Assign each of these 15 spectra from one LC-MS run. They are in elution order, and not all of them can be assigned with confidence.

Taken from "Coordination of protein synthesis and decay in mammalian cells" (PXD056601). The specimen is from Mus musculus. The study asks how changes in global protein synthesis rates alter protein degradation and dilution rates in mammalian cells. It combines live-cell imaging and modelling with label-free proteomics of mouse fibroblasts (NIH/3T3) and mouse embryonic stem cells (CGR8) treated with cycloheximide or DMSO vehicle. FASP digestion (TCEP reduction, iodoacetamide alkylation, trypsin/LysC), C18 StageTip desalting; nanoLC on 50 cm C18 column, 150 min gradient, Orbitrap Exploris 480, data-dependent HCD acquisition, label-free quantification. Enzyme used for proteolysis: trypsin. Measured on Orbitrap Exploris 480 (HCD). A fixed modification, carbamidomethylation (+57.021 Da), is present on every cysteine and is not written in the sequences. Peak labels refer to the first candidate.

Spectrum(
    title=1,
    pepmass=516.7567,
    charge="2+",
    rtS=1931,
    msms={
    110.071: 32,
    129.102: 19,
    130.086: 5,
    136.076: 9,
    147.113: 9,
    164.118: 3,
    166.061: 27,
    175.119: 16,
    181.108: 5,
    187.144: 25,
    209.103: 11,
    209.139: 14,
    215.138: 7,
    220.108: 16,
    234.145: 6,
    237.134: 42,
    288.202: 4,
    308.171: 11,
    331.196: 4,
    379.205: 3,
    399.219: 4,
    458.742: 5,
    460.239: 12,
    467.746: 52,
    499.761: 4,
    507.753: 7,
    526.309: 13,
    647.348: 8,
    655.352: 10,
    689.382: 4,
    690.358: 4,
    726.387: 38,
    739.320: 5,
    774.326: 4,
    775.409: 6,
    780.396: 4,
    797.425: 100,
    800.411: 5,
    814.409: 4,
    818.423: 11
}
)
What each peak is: y1 at 175.119; y2 at 288.202; y6 at 647.348; y7 at 775.409; y7-H2O^2+ at 379.205; prec-H2O^2+ at 507.753
Rank 1: QEQGSSQIR (90%)
Chemical formula: C40H69N15O17 | Matched intensity: 8% | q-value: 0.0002 | Taxon: Mus musculus | Residues whose order the peaks leave open: Q1-E2, G4-Q7
Probable second peptide in the scan: VHAAEHTLR (2+), giving b2 at 237.134; b3 at 308.171; y4 at 526.309; y5 at 655.352; y6 at 726.387; y7 at 797.425

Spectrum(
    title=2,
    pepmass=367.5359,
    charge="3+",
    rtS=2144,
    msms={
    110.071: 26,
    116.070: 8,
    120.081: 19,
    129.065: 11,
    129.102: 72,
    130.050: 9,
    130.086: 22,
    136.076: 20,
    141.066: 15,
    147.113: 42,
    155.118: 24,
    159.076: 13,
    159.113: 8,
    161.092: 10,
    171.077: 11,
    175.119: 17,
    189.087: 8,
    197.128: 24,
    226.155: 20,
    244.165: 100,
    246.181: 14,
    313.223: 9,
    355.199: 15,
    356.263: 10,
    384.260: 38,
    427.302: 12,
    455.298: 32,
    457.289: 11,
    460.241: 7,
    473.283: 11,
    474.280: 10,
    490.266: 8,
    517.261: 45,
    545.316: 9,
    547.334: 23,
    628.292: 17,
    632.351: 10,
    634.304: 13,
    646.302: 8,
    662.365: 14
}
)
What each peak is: y1 at 147.113; y2 at 244.165; y4 at 460.241; y5 at 517.261; y6 at 646.302; b3 at 313.223; b4 at 384.260; b5 at 455.298; y1-H2O at 129.102; y1-NH3 at 130.086; y2-H2O at 226.155; y3-H2O at 355.199; y6-H2O at 628.292; a4 at 356.263; a5 at 427.302
Rank 1: KLAAAEGSEPK (99%)
Chemical formula: C47H81N13O17 | Matched intensity: 57% | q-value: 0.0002 | Residues whose order the peaks leave open: K1-A3, S8-E9

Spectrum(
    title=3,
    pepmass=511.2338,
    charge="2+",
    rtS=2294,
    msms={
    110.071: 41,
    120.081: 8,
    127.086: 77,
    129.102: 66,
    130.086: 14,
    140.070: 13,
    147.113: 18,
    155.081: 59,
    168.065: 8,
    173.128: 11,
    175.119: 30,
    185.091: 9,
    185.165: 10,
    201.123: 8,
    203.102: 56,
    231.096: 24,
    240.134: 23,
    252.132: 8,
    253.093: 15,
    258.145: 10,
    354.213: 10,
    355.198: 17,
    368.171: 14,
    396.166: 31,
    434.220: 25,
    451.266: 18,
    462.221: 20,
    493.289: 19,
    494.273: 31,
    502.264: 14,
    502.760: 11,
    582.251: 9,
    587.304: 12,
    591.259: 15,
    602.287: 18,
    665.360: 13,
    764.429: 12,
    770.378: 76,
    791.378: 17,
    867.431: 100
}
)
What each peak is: y4 at 462.221; y5 at 591.259; y7 at 791.378; b2 at 231.096; a2 at 203.102
Rank 1: TESIEKEGE (90%)
Chemical formula: C41H68N10O20 | Matched intensity: 13% | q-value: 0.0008 | Taxon: Mus musculus | Residues whose order the peaks leave open: T1-E2, S3-I4, K6-E9
Probable second peptide in the scan: GPPPAPEGGSR (2+), giving b2 at 155.081; y1 at 175.119; b3 at 252.132; y6 at 602.287; y8 at 770.378; y9 at 867.431

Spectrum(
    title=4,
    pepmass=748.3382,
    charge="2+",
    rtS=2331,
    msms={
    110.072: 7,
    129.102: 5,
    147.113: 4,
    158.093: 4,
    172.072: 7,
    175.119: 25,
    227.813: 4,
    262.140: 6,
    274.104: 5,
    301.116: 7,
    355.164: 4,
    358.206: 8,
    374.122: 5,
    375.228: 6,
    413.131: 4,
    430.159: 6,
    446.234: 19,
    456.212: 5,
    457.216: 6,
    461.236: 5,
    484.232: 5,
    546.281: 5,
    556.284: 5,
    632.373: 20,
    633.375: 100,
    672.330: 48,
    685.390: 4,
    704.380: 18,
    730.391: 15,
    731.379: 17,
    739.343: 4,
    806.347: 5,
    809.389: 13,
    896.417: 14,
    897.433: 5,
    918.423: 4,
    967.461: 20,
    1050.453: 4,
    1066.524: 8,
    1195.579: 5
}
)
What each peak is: y1 at 175.119; y4 at 446.234; y6 at 672.330; y7 at 809.389; y8 at 896.417; y9 at 967.461; y9^2+ at 484.232; y10 at 1066.524; y11 at 1195.579; b2 at 172.072; b3 at 301.116; b4 at 430.159; b10 at 1050.453; y1-NH3 at 158.093; b4-NH3 at 413.131; b8-H2O at 806.347; prec-H2O^2+ at 739.343; immonium H at 110.072
Rank 1: GNEEVASHPEPSSR (99%)
Chemical formula: C60H94N20O25 | Matched intensity: 44% | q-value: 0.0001 | Taxon: Mus musculus | Residues whose order the peaks leave open: G1-N2, P9-E10, P11-S13

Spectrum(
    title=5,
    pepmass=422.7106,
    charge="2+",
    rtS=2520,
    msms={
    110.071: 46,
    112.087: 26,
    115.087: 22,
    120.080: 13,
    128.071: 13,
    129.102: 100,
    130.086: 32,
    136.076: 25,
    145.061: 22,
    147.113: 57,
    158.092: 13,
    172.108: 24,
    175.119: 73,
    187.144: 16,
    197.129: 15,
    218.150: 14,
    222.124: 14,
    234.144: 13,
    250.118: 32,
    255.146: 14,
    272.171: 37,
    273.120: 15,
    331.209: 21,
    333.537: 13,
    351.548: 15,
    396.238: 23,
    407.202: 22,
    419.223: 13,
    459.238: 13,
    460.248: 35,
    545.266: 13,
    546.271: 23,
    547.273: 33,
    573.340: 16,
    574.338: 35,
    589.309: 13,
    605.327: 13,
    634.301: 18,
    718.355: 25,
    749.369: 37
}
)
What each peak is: y1 at 175.119; y2 at 272.171; y5 at 545.266; y1-NH3 at 158.092; y2-NH3 at 255.146; immonium R-NH3 at 112.087
Rank 1: EGLSGEPR (90%)
Chemical formula: C34H57N11O14 | Matched intensity: 17% | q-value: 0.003 | Taxon: Mus musculus | Residues whose order the peaks leave open: E1-L3, S4-E6

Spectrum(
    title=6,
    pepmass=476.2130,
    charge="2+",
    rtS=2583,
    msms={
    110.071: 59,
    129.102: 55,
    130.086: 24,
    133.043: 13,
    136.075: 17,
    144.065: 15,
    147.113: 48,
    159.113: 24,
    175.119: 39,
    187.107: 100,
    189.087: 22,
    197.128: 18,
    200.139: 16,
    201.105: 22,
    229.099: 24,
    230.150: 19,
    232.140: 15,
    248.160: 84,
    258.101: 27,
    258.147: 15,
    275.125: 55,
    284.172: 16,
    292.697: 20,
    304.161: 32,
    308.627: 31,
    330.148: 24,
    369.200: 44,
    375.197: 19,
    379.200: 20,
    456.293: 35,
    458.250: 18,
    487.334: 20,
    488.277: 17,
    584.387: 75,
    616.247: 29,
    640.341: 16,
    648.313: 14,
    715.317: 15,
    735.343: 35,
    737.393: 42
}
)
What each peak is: y1 at 175.119; y2 at 304.161; y3 at 375.197; y4 at 488.277; y5 at 648.313; y6 at 735.343; a2 at 189.087; immonium C(cam) at 133.043
Rank 1: DTSCLAER (90%)
Chemical formula: C36H62N12O16S | Matched intensity: 15% | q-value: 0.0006 | Taxon: Mus musculus | Residues whose order the peaks leave open: D1-T2

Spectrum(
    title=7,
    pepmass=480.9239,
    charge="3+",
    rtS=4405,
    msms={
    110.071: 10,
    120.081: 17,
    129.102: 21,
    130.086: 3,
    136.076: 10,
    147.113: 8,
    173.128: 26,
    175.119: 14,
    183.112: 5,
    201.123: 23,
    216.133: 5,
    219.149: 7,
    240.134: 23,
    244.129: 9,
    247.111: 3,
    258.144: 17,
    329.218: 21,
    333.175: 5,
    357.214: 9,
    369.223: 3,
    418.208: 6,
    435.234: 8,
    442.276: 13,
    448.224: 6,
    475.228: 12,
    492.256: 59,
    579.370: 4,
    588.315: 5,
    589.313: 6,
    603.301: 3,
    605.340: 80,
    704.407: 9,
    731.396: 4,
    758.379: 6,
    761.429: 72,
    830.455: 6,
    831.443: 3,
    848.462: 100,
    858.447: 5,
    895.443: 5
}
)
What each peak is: y1 at 175.119; y4 at 442.276; y7 at 758.379; y8 at 895.443; y8^2+ at 448.224; a2 at 219.149; immonium H at 110.071; immonium F at 120.081
Rank 1: VFSVIHSNDPVAR (90%)
Chemical formula: C64H101N19O19 | Matched intensity: 12% | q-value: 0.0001 | Taxon: Mus musculus | Residues whose order the peaks leave open: V1-I5, S7-D9, P10-A12
Probable second peptide in the scan: ISGVIGPYR (2+), giving b2 at 201.123; b3 at 258.144; b4 at 357.214; y3 at 435.234; y4 at 492.256; y5 at 605.340; y6 at 704.407; y7 at 761.429; y8 at 848.462

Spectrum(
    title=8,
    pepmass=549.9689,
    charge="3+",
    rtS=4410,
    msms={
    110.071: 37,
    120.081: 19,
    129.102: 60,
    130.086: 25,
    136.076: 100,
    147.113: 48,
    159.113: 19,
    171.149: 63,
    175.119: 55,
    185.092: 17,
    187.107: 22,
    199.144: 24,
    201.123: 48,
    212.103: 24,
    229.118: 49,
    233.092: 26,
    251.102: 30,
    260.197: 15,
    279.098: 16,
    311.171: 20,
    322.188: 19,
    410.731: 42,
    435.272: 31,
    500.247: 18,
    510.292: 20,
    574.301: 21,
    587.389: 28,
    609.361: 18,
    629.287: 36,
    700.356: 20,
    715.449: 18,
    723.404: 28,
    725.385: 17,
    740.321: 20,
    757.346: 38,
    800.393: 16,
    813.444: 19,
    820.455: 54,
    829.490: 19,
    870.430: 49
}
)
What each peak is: y1 at 147.113; y2 at 260.197; y13^2+ at 725.385; b2 at 199.144; y1-H2O at 129.102; y1-NH3 at 130.086; a2 at 171.149; immonium H at 110.071; immonium F at 120.081
Rank 1: VVVGHALHNDFQALK (60%)

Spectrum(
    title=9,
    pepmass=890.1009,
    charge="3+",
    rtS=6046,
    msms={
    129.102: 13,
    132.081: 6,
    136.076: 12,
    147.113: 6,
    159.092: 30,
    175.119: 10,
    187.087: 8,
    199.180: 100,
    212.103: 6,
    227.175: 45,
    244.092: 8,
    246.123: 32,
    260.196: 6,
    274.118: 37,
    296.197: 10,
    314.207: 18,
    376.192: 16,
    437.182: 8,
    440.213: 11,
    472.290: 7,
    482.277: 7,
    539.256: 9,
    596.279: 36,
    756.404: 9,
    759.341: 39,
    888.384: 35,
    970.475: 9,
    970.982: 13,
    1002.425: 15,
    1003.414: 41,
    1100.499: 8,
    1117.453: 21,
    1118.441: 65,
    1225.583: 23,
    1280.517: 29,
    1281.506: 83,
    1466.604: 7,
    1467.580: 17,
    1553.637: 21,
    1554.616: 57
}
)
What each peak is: y1 at 147.113; y2 at 260.196; y6 at 756.404; y10 at 1225.583; y16^2+ at 970.475; b2 at 227.175; y1-H2O at 129.102; a2 at 199.180; int PNLD at 440.213; y16^2+ 13C at 970.982
Rank 1: ILNEDGSPNLDFKPEDQPHFDIK (90%)
Chemical formula: C119H178N30O40 | Matched intensity: 25% | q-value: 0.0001 | Taxon: Mus musculus | Residues whose order the peaks leave open: N3-S7, P8-K13, P14-Q17, P18-D21
Probable second peptide in the scan: LISWYDNEYGYSNR (2+), giving y1 at 175.119; b3 at 314.207; y3 at 376.192; y4 at 539.256; y5 at 596.279; y6 at 759.341; y7 at 888.384; y8 at 1002.425; y9 at 1117.453; y10 at 1280.517; y11 at 1466.604; y12 at 1553.637

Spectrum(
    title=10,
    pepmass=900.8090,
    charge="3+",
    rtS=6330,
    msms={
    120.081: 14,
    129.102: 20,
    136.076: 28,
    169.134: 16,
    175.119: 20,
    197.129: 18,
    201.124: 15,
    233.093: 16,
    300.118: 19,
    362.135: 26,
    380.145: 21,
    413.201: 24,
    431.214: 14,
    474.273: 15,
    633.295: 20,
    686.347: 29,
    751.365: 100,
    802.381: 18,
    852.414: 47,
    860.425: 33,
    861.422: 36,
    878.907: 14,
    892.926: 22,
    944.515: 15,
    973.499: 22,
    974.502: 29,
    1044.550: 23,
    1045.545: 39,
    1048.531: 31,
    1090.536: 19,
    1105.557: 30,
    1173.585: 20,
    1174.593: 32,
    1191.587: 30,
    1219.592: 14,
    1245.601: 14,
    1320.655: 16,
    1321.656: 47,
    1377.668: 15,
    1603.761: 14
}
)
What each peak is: y7 at 751.365; y8 at 852.414; y10 at 1048.531; y11 at 1105.557; y12 at 1219.592; b4 at 431.214; y1-H2O at 129.102; b3-H2O at 300.118; b4-H2O at 413.201
Rank 1: ETSLLGKPVLGLSDANGPVTPSTSTMK (60%)
Probable second peptide in the scan: YSEVFEAINITNNER (2+), giving y1 at 175.119; b3 at 380.145; y5 at 633.295; y7 at 860.425; y9 at 1044.550; y10 at 1173.585; y11 at 1320.655

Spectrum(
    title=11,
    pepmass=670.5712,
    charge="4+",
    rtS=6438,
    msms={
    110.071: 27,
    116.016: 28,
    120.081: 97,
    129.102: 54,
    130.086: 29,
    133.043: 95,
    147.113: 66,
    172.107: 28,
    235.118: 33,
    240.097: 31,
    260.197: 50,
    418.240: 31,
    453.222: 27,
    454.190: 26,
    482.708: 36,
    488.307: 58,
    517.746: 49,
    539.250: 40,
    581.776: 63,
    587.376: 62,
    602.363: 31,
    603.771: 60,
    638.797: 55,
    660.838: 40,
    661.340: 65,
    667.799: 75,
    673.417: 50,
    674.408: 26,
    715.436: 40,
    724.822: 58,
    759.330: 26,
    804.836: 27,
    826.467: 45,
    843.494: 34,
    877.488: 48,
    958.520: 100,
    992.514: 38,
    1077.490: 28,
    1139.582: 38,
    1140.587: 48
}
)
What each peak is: y1 at 147.113; y2 at 260.197; y4 at 488.307; y5 at 587.376; y6 at 715.436; y7 at 843.494; y8 at 958.520; b8^2+ at 482.708; b9 at 1077.490; b9^2+ at 539.250; b10^2+ at 603.771; b11^2+ at 667.799; b12^2+ at 724.822; b13^2+ at 804.836; y1-H2O at 129.102; y1-NH3 at 130.086; y7-NH3 at 826.467; int PH at 235.118; immonium H at 110.071; immonium F at 120.081; immonium C(cam) at 133.043
Rank 1: GDPHLCHFLEQNCLDQQVDILK (99%)
Chemical formula: C115H179N33O37S2 | Matched intensity: 60% | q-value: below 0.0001 | Residues whose order the peaks leave open: G1-F8, D19-I20
Probable second peptide in the scan: QAFDGFAALGVSR (2+), giving y4 at 418.240; y6 at 602.363; y9 at 877.488; y10 at 992.514; y11 at 1139.582

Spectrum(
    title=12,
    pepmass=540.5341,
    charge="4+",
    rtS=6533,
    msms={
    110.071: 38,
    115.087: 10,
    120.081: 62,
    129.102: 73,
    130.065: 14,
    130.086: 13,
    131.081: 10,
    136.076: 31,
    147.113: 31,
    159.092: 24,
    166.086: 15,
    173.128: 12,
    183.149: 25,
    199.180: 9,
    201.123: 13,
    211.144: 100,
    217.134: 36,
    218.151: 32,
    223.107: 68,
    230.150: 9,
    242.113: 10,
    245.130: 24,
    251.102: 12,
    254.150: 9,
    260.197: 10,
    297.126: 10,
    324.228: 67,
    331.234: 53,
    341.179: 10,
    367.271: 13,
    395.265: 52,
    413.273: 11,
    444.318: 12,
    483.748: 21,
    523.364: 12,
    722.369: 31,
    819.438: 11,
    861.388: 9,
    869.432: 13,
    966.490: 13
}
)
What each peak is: y1 at 147.113; y2 at 260.197; y15^2+ at 819.438; b2 at 251.102; b7 at 722.369; y1-H2O at 129.102; y1-NH3 at 130.086; a2 at 223.107; immonium H at 110.071; immonium Y at 136.076
Rank 1: SYLSASLSEHHMATLASIIK (90%)
Chemical formula: C95H155N25O30S | Matched intensity: 31% | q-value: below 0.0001 | Taxon: Mus musculus | Residues whose order the peaks leave open: S1-Y2, L3-A5, S6-L7, S8-I18

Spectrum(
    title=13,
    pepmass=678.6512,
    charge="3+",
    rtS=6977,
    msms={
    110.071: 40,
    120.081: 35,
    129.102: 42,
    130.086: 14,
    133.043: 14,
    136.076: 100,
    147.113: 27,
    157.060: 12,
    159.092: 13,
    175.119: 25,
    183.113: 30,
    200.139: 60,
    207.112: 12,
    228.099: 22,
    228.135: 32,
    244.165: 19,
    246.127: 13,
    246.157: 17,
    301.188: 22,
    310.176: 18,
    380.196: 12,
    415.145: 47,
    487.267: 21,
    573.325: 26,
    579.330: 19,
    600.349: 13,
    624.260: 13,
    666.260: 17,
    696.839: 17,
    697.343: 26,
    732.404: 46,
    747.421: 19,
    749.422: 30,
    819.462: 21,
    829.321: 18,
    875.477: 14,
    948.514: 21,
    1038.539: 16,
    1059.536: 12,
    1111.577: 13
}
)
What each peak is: y1 at 147.113; y2 at 244.165; y3 at 301.188; y4 at 487.267; y5 at 600.349; y6 at 747.421; y7 at 875.477; y8 at 1038.539; y11^2+ at 696.839; b2 at 228.135; y1-H2O at 129.102; y1-NH3 at 130.086; b6-H2O at 624.260; a2 at 200.139; int PDSD at 415.145; immonium F at 120.081; immonium C(cam) at 133.043; immonium Y at 136.076; immonium W at 159.092; y11^2+ 13C at 697.343
Rank 1: QVPDSDPPCYQFLWGPK (99%)
Chemical formula: C94H132N22O27S | Matched intensity: 57% | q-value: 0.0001 | Taxon: Mus musculus | Residues whose order the peaks leave open: Q1-V2, P3-D6, P7-C9

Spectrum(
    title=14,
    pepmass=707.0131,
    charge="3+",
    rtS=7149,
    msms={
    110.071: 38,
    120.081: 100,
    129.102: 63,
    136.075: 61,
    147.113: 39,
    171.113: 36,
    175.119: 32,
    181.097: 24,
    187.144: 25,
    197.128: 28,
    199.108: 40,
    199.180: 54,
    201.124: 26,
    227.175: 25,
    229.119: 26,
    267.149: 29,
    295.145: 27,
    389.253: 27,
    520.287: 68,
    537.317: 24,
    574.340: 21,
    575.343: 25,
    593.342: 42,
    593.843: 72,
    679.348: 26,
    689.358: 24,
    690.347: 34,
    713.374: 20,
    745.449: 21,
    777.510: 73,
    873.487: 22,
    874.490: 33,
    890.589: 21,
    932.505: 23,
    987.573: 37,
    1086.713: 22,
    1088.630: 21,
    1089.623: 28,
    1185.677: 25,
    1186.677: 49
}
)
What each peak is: y1 at 175.119; y6 at 713.374; b2 at 295.145; a2 at 267.149; immonium H at 110.071; immonium F at 120.081
Rank 1: FFVLCGDLVHAM[Oxidation]PGTPWR (60%)

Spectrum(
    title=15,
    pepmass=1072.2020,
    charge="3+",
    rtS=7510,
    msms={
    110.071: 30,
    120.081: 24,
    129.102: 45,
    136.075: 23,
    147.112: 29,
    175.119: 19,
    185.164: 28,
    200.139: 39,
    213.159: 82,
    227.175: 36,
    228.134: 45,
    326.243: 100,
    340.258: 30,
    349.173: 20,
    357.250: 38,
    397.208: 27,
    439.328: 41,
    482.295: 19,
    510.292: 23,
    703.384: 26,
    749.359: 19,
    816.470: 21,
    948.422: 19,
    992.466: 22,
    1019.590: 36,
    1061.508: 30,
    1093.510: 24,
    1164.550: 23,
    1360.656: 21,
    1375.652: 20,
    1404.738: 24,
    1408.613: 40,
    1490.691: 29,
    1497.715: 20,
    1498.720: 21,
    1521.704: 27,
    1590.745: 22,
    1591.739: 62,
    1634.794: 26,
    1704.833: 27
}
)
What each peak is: y1 at 147.112; y3 at 349.173; y8 at 948.422; y9 at 1061.508; y12 at 1360.656; y13 at 1497.715; y13^2+ at 749.359; b2 at 228.134; y1-H2O at 129.102; a2 at 200.139; immonium H at 110.071; y13 13C at 1498.720
Rank 1: NLIDEGHAATQLVNQLHDAIIENENLSDK (90%)
Chemical formula: C136H220N40O50 | Matched intensity: 27% | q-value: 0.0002 | Taxon: Mus musculus | Residues whose order the peaks leave open: N1-L2, I3-L16, D18-I20, E22-L26, S27-D28